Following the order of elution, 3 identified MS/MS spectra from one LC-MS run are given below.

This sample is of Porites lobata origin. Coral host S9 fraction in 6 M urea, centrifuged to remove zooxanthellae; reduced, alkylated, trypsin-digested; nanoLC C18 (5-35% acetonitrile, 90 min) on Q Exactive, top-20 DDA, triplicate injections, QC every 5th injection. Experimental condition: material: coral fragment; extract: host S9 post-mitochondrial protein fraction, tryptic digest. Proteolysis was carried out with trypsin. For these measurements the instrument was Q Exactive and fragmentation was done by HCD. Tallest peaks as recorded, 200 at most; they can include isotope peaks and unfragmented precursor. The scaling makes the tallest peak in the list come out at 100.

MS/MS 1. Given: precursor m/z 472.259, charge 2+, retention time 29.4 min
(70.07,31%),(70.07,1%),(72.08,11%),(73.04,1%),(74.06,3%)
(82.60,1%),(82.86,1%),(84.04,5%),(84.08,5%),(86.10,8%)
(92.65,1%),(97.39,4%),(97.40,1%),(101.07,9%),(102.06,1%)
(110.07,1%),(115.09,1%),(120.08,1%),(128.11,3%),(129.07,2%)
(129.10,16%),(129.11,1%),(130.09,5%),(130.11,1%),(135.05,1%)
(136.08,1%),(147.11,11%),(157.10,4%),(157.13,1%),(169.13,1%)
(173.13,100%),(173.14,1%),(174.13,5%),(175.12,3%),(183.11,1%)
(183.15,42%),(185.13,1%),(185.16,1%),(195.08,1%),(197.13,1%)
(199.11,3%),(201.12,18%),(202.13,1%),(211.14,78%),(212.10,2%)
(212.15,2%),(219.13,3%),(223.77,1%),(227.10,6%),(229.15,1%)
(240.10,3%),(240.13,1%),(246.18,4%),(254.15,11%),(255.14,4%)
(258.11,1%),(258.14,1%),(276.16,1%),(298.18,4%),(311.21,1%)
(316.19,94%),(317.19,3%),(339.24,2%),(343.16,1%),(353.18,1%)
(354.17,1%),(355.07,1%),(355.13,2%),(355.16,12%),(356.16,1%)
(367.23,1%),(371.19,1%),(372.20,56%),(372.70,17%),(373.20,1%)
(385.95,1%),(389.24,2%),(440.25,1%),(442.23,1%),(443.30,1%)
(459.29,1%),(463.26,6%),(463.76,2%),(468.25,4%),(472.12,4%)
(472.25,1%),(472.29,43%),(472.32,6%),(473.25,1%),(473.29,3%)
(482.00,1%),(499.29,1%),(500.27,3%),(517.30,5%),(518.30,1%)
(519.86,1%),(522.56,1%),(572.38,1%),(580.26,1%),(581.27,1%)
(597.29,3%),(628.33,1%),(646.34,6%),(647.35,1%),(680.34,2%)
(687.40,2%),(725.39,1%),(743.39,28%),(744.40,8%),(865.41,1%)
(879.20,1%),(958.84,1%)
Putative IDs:
1. TVPEQLEK [99%]
PTMs: none; Calculated mass: 942.5022 Da; Matched intensity: 54%; Cleavages seen: 6 of 7; Species: Porites lobata
Interpreted peaks:
173.13  a2
372.20  y6 2+
70.07  immonium P
743.39  y6
201.12  b2
372.70  y6 2+ isotope
129.10  y1-H2O
355.16  int PEQ
147.11  y1
72.08  immonium V
101.07  immonium Q
86.10  immonium L/I
744.40  y6 isotope
463.26  precursor-H2O 2+
646.34  y5
227.10  int PE
84.04  immonium E-H2O
130.09  y1-NH3
174.13  a2 isotope
517.30  y4
84.08  immonium K-NH3
298.18  b3
468.25  int PEQL
240.10  int EQ-H2O
597.29  int PEQLE
74.06  a1
199.11  int PE-CO
500.27  y4-NH3
463.76  precursor-H2O 2+ isotope
389.24  y3
371.19  int EQL
499.29  y4-H2O
518.30  y4 isotope
276.16  y2
202.13  b2 isotope
628.33  y5-H2O
102.06  immonium E
258.14  y2-H2O
725.39  y6-H2O
353.18  int EQL-H2O
197.13  int VP
130.11  y1-H2O isotope
258.11  int EQ
373.20  y6 2+ 2nd isotope
356.16  int PEQ isotope
472.25  precursor 2+
183.11  b2-H2O
169.13  int VP-CO

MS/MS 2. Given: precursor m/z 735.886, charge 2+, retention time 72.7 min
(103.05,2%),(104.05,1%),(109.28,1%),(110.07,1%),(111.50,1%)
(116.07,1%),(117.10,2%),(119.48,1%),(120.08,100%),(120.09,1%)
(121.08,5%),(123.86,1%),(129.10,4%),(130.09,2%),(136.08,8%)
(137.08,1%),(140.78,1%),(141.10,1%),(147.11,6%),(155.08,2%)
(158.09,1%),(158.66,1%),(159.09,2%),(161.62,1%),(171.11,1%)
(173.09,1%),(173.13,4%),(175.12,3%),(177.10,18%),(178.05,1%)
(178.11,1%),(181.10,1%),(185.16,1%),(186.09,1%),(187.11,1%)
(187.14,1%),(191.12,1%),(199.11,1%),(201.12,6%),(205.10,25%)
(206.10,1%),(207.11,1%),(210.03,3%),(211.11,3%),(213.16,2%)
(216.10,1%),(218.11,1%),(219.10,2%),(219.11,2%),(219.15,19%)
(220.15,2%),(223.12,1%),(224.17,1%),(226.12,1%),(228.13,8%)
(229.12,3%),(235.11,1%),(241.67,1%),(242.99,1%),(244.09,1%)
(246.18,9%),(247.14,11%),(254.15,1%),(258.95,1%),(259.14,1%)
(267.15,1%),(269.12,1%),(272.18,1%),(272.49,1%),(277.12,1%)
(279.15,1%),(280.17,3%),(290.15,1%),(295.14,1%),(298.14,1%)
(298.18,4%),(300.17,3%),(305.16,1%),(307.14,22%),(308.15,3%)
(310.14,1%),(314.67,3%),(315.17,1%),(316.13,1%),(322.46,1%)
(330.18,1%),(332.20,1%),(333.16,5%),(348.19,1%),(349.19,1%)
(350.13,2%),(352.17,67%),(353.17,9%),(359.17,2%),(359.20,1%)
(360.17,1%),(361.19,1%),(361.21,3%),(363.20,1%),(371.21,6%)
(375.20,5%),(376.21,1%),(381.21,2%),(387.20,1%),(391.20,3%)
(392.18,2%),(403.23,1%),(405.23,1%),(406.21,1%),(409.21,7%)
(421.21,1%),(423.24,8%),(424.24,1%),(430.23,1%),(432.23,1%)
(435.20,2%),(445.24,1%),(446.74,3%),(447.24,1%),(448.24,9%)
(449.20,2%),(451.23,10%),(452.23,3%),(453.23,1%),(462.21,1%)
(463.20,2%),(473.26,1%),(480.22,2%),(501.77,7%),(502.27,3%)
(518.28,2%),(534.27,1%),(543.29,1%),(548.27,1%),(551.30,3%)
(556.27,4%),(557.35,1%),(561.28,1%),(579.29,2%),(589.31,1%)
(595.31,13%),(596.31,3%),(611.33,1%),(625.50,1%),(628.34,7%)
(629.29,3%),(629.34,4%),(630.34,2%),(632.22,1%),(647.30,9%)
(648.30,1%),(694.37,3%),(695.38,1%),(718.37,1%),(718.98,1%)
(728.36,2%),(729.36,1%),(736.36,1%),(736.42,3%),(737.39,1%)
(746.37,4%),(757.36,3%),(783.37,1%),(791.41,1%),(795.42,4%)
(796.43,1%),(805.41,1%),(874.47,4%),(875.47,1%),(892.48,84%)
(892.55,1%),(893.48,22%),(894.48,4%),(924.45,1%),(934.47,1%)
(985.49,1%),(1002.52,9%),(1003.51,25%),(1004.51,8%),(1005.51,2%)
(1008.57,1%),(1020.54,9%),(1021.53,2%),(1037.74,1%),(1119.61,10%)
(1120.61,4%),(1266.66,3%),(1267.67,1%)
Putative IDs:
1. GFFVQPTVFSDVK [99%]
PTMs: none; Calculated mass: 1469.7555 Da; Matched intensity: 76%; Cleavages seen: 11 of 12; Species: Porites lobata
Interpreted peaks:
120.08  immonium F
892.48  y8
352.17  b3
1003.51  y9-NH3
205.10  b2
893.48  y8 isotope
219.15  int FV-CO
177.10  a2
595.31  y5
247.14  int FV
451.23  b4
1119.61  y10
1020.54  y9
246.18  y2
647.30  int PTVFSD
1002.52  y9-H2O
353.17  b3 isotope
448.24  y4
228.13  int VQ
423.24  a4
1004.51  y9-NH3 isotope
501.77  y9-H2O 2+
201.12  int TV
147.11  y1
375.20  int FVQ
121.08  immonium F isotope
894.48  y8 2nd isotope
129.10  y1-H2O
874.47  y8-H2O
1120.61  y10 isotope
173.13  int TV-CO
795.42  y7
298.18  int PTV
361.21  y3
694.37  y6
502.27  y9-H2O 2+ isotope
446.74  y8 2+
551.30  y10-H2O 2+
596.31  y5 isotope
280.17  int PTV-H2O
1266.66  y11
1021.53  y9 isotope
130.09  y1-NH3
449.20  int VFSD
579.29  b5
350.13  int FSD
1005.51  y9-NH3 2nd isotope
220.15  int FV-CO isotope
445.24  int PTVF
875.47  y8-H2O isotope
648.30  int PTVFSD isotope
171.11  int PT-CO
199.11  int PT
235.11  int FS
295.14  int FF
181.10  int PT-H2O
206.10  b2 isotope
561.28  b5-H2O
1267.67  y11 isotope
226.12  int QP
178.11  a2 isotope
695.38  y6 isotope
796.43  y7 isotope
430.23  y4-H2O
447.24  y8 2+ isotope
267.15  int FF-CO
348.19  int TVF
424.24  a4 isotope
376.21  int FVQ isotope
330.18  int TVF-H2O
207.11  int FS-CO

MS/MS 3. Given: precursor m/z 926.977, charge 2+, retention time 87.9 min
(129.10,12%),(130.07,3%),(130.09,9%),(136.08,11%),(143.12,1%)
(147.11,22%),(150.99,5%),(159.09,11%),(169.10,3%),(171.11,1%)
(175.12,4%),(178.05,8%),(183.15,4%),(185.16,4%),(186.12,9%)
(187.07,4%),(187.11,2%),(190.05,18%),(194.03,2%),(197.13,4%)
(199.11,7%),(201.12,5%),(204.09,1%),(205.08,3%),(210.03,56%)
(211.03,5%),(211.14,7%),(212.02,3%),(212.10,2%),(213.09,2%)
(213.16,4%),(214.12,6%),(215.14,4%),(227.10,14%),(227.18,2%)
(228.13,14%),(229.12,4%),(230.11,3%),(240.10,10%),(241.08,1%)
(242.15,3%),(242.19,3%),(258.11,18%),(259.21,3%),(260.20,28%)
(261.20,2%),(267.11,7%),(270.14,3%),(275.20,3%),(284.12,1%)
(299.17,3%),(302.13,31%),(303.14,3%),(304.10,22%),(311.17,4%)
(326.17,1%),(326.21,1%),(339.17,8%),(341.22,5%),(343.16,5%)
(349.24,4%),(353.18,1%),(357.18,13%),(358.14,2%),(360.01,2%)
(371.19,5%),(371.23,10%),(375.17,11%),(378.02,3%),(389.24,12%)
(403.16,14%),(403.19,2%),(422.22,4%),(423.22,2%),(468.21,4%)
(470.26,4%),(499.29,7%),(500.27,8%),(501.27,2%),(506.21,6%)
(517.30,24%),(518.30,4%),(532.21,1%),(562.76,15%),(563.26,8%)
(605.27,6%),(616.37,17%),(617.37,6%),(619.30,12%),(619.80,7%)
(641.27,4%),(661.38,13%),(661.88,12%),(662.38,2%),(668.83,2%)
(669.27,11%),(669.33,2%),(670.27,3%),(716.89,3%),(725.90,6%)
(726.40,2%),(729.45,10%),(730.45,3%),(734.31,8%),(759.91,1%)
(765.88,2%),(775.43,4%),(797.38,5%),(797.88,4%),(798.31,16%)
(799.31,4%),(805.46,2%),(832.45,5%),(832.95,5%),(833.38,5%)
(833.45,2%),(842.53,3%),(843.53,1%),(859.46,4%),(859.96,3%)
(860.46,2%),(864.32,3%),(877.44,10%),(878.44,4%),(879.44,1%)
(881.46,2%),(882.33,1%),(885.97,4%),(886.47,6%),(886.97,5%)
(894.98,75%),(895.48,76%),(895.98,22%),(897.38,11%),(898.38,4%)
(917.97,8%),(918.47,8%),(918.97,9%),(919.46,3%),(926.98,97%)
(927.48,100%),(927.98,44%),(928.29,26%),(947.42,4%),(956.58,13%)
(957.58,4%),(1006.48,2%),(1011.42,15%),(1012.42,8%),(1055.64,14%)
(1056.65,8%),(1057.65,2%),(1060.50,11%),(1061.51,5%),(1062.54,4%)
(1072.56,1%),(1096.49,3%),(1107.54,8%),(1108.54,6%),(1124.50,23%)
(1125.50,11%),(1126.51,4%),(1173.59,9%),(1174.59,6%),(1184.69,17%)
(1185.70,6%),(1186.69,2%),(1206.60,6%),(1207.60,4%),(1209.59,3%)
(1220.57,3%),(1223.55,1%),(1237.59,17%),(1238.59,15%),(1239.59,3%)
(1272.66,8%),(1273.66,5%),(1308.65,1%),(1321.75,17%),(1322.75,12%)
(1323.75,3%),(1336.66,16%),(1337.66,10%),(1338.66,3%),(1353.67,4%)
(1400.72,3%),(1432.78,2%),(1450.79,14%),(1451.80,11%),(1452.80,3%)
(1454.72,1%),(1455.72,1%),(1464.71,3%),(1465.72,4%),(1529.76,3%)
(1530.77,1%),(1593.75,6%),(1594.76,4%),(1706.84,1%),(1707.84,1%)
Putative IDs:
1. [Acetyl]-M[Oxidation]NVEHEVNLLVQEIK [99%]
PTMs: acetylation on the N-terminus and oxidation on M1; Calculated mass: 1851.9400 Da; Matched intensity: 78%; Cleavages seen: 14 of 14; Species: Porites lobata
Interpreted peaks:
927.48  precursor 2+ isotope
926.98  precursor 2+
895.48  precursor-CH4SO 2+ isotope
894.98  precursor-CH4SO 2+
927.98  precursor 2+ 2nd isotope
260.20  y2
517.30  y4
1124.50  b9
304.10  b2
147.11  y1
895.98  precursor-CH4SO 2+ 2nd isotope
190.05  b1
258.11  int QE
1237.59  b10
1184.69  y10
1321.75  y11
616.37  y5
798.31  b6
1336.66  b11
1011.42  b8
1238.59  b10 isotope
562.76  b9 2+
1055.64  y9
403.16  b3
1450.79  y12
228.13  int NL
661.38  y11 2+
956.58  y8
357.18  int VQE
619.30  b10 2+
1322.75  y11 isotope
661.88  y11 2+ isotope
129.10  y1-H2O
389.24  y3
1451.80  y12 isotope
1125.50  b9 isotope
1060.50  b9-CH4SO
897.38  b7
669.27  b5
375.17  a3
240.10  b2-CH4SO
729.45  y6
371.23  y3-H2O
1337.66  b11 isotope
186.12  int NV-CO
1173.59  b10-CH4SO
130.09  y1-NH3
734.31  b6-CH4SO
1272.66  b11-CH4SO
917.97  precursor-H2O 2+
500.27  y4-NH3
918.47  precursor-H2O 2+ isotope
1056.65  y9 isotope
339.17  b3-CH4SO
563.26  b9 2+ isotope
1012.42  b8 isotope
499.29  y4-H2O
267.11  int EH
619.80  b10 2+ isotope
1174.59  b10-CH4SO isotope
1185.70  y10 isotope
725.90  y12 2+
605.27  b5-CH4SO
1593.75  b13
214.12  int NV
506.21  b8 2+
617.37  y5 isotope
797.38  b13 2+
343.16  int NVE
371.19  int QEI
832.45  y14 2+
1061.51  b9-CH4SO isotope
833.38  b7-CH4SO
1273.66  b11-CH4SO isotope
201.12  int VE-CO
341.22  int NLL
832.95  y14 2+ isotope
518.30  y4 isotope
213.16  int LV
947.42  b8-CH4SO
957.58  y8 isotope
1594.76  b13 isotope
1465.72  b12 isotope
775.43  y13 2+
1126.51  b9 2nd isotope
185.16  int LV-CO
799.31  b6 isotope
641.27  a5
470.26  int LVQE
797.88  b13 2+ isotope
898.38  b7 isotope
468.21  b4-CH4SO
229.12  int VE
716.89  y12-H2O 2+
842.53  y7
1529.76  b13-CH4SO
1464.71  b12
1452.80  y12 2nd isotope
1338.66  b11 2nd isotope
1220.57  b10-NH3
1323.75  y11 2nd isotope
1400.72  b12-CH4SO
670.27  b5 isotope
730.45  y6 isotope
1209.59  a10
242.19  y2-H2O
230.11  int QE-CO
1239.59  b10 2nd isotope
1432.78  y12-H2O
669.33  b11 2+ isotope
261.20  y2 isotope
726.40  y12 2+ isotope
833.45  y14 2+ 2nd isotope
668.83  b11 2+
1057.65  y9 2nd isotope
227.18  int LL
662.38  y11 2+ 2nd isotope
501.27  y4-NH3 isotope
1707.84  b14 isotope
1530.77  b13-CH4SO isotope
353.18  int QEI-H2O
843.53  y7 isotope
1308.65  a11
532.21  b4
1706.84  b14